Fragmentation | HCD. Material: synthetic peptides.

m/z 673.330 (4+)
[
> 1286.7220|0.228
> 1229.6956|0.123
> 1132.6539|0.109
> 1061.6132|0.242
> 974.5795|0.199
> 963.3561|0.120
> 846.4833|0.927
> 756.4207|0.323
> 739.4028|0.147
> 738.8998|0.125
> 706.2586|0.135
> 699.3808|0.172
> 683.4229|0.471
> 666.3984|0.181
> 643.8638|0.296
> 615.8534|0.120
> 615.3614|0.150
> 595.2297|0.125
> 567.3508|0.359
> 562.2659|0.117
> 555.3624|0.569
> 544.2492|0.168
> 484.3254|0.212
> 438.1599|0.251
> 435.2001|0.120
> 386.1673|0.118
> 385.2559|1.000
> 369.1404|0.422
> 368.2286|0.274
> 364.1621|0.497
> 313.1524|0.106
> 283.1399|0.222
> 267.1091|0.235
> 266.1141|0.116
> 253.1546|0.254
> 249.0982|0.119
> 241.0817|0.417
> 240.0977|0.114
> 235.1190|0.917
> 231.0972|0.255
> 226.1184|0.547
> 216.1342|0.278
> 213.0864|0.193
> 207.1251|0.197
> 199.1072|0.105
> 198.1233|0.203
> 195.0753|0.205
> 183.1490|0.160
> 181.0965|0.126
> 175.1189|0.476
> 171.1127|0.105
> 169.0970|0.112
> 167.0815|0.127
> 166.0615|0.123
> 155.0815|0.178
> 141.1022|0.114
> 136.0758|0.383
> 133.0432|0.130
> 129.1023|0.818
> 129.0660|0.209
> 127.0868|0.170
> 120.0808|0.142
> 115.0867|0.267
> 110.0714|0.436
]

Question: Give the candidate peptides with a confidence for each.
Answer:
#1 EEQC(+57.02)APHEPTPQGPASKYQAVPLR | 99%

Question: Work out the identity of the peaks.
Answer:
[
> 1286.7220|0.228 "y12"
> 1229.6956|0.123 "y11"
> 1132.6539|0.109 "y10"
> 1061.6132|0.242 "y9"
> 974.5795|0.199 "y8"
> 963.3561|0.120 "b8-H2O"
> 846.4833|0.927 "y7"
> 756.4207|0.323 "y14^2"
> 739.4028|0.147 "none"
> 738.8998|0.125 "none"
> 706.2586|0.135 "none"
> 699.3808|0.172 "y13-NH3^2"
> 683.4229|0.471 "y6"
> 666.3984|0.181 "y6-NH3"
> 643.8638|0.296 "y12^2"
> 615.8534|0.120 "none"
> 615.3614|0.150 "none"
> 595.2297|0.125 "none"
> 567.3508|0.359 "none"
> 562.2659|0.117 "int(PHEPT)"
> 555.3624|0.569 "y5"
> 544.2492|0.168 "none"
> 484.3254|0.212 "y4"
> 438.1599|0.251 "none"
> 435.2001|0.120 "int(APHE)"
> 386.1673|0.118 "none"
> 385.2559|1.000 "y3"
> 369.1404|0.422 "b3-H2O"
> 368.2286|0.274 "y3-NH3"
> 364.1621|0.497 "int(PHE)"
> 313.1524|0.106 "int(GPAS)"
> 283.1399|0.222 "int(PQG)"
> 267.1091|0.235 "int(HE)"
> 266.1141|0.116 "none"
> 253.1546|0.254 "none"
> 249.0982|0.119 "int(HE-H2O)"
> 241.0817|0.417 "b2-H2O"
> 240.0977|0.114 "none"
> 235.1190|0.917 "int(PH)"
> 231.0972|0.255 "a2"
> 226.1184|0.547 "int(PQ)"
> 216.1342|0.278 "int(SK)"
> 213.0864|0.193 "none"
> 207.1251|0.197 "int(PH-CO)"
> 199.1072|0.105 "int(PT)"
> 198.1233|0.203 "int(PQ-CO)"
> 195.0753|0.205 "none"
> 183.1490|0.160 "none"
> 181.0965|0.126 "int(PT-H2O)"
> 175.1189|0.476 "y1"
> 171.1127|0.105 "int(AV)"
> 169.0970|0.112 "int(AP)"
> 167.0815|0.127 "none"
> 166.0615|0.123 "none"
> 155.0815|0.178 "int(GP)"
> 141.1022|0.114 "int(AP-CO)"
> 136.0758|0.383 "immonium Y"
> 133.0432|0.130 "immonium C(cam)"
> 129.1023|0.818 "none"
> 129.0660|0.209 "none"
> 127.0868|0.170 "int(GP-CO)"
> 120.0808|0.142 "none"
> 115.0867|0.267 "none"
> 110.0714|0.436 "immonium H"
]

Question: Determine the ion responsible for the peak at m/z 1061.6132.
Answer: Assignment for m/z 1061.6132: y9, i.e. the last 9 residues (SKYQAVPLR), charge 1+.

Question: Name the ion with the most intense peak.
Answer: The ion observed at m/z 385.2559 is y3. It represents the last 3 residues (PLR), charge 1+.

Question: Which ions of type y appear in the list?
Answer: y1, y3, y4, y5, y6, y7, y8, y9, y10, y11, y12 and y14.